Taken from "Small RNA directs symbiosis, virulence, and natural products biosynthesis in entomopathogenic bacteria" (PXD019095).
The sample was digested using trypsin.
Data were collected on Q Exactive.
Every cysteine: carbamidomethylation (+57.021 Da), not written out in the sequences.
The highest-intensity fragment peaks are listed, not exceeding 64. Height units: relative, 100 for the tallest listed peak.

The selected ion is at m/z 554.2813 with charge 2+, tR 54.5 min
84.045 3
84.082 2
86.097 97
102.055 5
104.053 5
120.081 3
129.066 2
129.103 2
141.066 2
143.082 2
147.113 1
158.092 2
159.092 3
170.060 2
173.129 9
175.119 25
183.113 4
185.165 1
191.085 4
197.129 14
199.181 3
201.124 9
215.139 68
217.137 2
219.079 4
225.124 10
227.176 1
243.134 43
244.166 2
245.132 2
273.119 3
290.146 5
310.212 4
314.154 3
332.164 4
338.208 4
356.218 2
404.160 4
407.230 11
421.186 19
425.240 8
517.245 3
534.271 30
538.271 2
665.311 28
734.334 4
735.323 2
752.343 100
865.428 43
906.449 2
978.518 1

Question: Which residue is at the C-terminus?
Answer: Arginine [R].

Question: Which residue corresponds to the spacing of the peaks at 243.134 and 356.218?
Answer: The separation is 113.084, consistent with leucine or isoleucine (L/I) at residue mass 113.084.

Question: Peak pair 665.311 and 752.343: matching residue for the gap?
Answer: Observed difference: 87.032. Matching residue: serine (S). Residue mass: 87.032.

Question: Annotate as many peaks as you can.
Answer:
- 175.12: y1 +R
- 290.15: y2 +D
- 421.19: y3 +M
- 534.27: y4 +L
- 665.31: y5 +M
- 752.34: y6 +S
- 865.43: y7 +I
- 978.52: y8 +L
- 243.13: b2 +EL
- 356.22: b3 +I
- 158.09: y1-NH3
- 273.12: y2-NH3
- 404.16: y3-NH3
- 517.25: y4-NH3
- 734.33: y6-H2O
- 735.32: y6-NH3
- 225.12: b2-H2O
- 338.21: b3-H2O
- 425.24: b4-H2O
- 102.06: a1
- 215.14: a2
- 173.13: int IS-CO
- 183.11: int IS-H2O
- 191.09: int SM-CO
- 199.18: int LI-CO
- 201.12: int IS
- 217.14: int ML-CO
- 219.08: int SM
- 227.18: int LI
- 245.13: int ML
- 314.15: int ISM-H2O
- 332.16: int ISM
- 84.05: imm E-H2O
- 86.10: imm L/I
- 104.05: imm M

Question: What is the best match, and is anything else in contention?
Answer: ELISMLMDR, 0.99

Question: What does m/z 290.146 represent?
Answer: The signal at m/z 290.146 corresponds to y2, namely the last 2 residues (DR), charge 1+.

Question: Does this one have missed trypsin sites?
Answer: Zero missed sites.